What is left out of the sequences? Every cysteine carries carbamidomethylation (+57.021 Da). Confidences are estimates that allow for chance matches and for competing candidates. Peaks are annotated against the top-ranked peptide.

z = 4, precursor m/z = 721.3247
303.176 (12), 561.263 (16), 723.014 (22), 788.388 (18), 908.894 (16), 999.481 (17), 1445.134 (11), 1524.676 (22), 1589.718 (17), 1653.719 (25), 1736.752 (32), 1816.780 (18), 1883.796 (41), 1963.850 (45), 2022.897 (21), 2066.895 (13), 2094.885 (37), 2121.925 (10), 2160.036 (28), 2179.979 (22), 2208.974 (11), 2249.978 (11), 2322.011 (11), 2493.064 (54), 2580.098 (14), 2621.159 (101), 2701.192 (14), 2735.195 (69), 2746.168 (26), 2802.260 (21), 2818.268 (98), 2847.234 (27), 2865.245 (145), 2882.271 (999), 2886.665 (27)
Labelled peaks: 303.176 [y2], 561.263 [y4], 788.388 [y6], 999.481 [y8], 1653.719 [y13], 1816.780 [y14], 908.894 [y14^2], 1963.850 [y15], 2121.925 [y17], 2249.978 [y18], 2493.064 [y20], 2621.159 [y21], 2735.195 [y22], 1736.752 [b14], 1883.796 [b15], 2094.885 [b17], 2322.011 [b19], 2580.098 [b21], 1589.718 [y13-CH4SO], 2066.895 [a17], 2882.271 [precursor]
Peptide candidates:
1. FNKDQQSAFYEILNM[+15.9949]PNLNEEQR, carrying a calcium ion in place of two protons (+37.947 Da) at an undetermined site (fairly high, 90%)
From protein: Immunoglobulin G-binding protein A (spa, P38507) | Taxon: Staphylococcus aureus

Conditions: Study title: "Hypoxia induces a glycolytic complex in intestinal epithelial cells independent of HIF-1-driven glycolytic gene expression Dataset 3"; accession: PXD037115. Source organism: Homo sapiens. Experimental condition: strain: Caco-2; material: cells. Proteolytic enzyme: trypsin. The mass spectrometer was Q Exactive. The software merged each recognised isotope cluster into one peak at charge 1.